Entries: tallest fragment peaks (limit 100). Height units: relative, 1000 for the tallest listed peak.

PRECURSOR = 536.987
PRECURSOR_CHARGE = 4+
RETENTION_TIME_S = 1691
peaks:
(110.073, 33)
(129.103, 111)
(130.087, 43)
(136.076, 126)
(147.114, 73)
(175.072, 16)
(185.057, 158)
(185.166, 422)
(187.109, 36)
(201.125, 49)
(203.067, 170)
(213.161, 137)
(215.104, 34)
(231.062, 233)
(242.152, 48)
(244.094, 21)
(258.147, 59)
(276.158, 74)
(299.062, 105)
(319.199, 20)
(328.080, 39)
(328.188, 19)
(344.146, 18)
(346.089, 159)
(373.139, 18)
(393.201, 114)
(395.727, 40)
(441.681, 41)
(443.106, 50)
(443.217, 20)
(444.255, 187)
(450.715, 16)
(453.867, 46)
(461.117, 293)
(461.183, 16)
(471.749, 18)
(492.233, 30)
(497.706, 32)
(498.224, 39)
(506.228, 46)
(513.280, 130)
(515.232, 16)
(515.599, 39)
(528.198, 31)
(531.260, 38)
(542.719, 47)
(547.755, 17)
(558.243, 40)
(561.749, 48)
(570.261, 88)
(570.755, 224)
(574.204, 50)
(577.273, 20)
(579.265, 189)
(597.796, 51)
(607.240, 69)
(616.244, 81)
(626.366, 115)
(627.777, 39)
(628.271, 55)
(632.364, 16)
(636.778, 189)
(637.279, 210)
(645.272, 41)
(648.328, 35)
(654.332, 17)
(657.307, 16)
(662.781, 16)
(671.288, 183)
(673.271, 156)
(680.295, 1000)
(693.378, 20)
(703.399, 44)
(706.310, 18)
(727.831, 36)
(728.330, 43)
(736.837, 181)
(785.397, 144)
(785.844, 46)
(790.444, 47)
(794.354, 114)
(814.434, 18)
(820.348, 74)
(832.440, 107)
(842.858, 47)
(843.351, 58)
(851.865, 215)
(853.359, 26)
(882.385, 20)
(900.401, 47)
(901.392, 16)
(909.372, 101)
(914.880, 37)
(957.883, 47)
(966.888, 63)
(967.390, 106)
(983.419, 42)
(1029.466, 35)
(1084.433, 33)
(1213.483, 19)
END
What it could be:
1. LVDDDDISDQEDHRSEEK	99%
Modifications: none; Calculated mass: 2143.9142 Da; Share of listed intensity explained: 74%; From protein: EARP and GARP complex-interacting protein 1 (EIPR1, Q53HC9); Protein positions: 313-330; Species: Homo sapiens; Residues whose order the peaks leave open: L1-V2, S15-E16
Annotated peaks:
110.07 → imm H
129.10 → y1-H2O+
130.09 → y1-NH3+
147.11 → y1+
175.07 → int(SD-CO)
185.06 → int(SD-H2O)
185.17 → a2+
187.11 → int(VD-CO)
201.13 → int(IS)
203.07 → int(SD)
213.16 → b2+
215.10 → int(VD)
231.06 → int(DD)
244.09 → int(DQ)
258.15 → y2-H2O+
276.16 → y2+
328.19 → b3+
344.15 → int(DDI)
346.09 → int(DDD)
373.14 → int(DQE)
393.20 → y6++
443.22 → b4+
450.72 → y7++
453.87 → y11+++
461.12 → int(DDDD)
492.23 → y4+
506.23 → y8-H2O++
515.23 → y8++
558.24 → b5+
570.26 → y9-H2O++
570.76 → y9-NH3++
579.27 → y9++
627.78 → y10-H2O++
628.27 → y10-NH3++
636.78 → y10++
637.28 → y10++ 13C
645.27 → a6+
648.33 → y5+
671.29 → y11-H2O++
673.27 → b6+
680.30 → y11++
727.83 → y12-H2O++
728.33 → y12-NH3++
736.84 → y12++
785.40 → y6+
785.84 → y13-NH3++
794.35 → y13++
842.86 → y14-H2O++
843.35 → y14-NH3++
851.87 → y14++
909.37 → y15++
957.88 → y16-H2O++
966.89 → y16++
967.39 → y16++ 13C
1029.47 → y8+

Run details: The analysed material came from Homo sapiens. Peptide fragmentation: HCD.